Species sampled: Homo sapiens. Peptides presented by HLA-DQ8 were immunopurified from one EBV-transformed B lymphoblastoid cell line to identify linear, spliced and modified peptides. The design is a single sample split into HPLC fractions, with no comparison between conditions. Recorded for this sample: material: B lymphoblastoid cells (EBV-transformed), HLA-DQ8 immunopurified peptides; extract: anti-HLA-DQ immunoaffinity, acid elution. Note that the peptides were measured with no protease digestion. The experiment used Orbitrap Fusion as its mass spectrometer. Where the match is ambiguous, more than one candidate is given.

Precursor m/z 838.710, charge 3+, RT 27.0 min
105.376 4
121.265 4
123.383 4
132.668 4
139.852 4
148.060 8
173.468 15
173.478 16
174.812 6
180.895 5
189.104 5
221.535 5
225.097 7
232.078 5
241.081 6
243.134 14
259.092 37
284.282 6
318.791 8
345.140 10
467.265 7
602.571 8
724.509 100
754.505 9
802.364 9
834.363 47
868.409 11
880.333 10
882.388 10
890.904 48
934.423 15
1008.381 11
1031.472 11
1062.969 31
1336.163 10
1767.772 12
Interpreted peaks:
y1: 148.060
b2: 225.097
b8: 880.333
b15++: 834.363
b16++: 890.904
b17++: 934.423
b19++: 1062.969
y2-H2O: 259.092
b16-NH3++: 882.388
int. EL: 243.134
int. SQE: 345.140
Sequence: SHHGDQM(ox)AQKSQSTQISQELEE (0.90)
Modifications: oxidation on M7; Theoretical neutral mass: 2513.1089 Da; Share of listed intensity explained: 45%; Protein's organism: Homo sapiens; Neutral mass: 2513.108 Da; Residues the ladder does not order: S1-H2, H3-A8, Q9-Q15, Q18-E19, L20-E21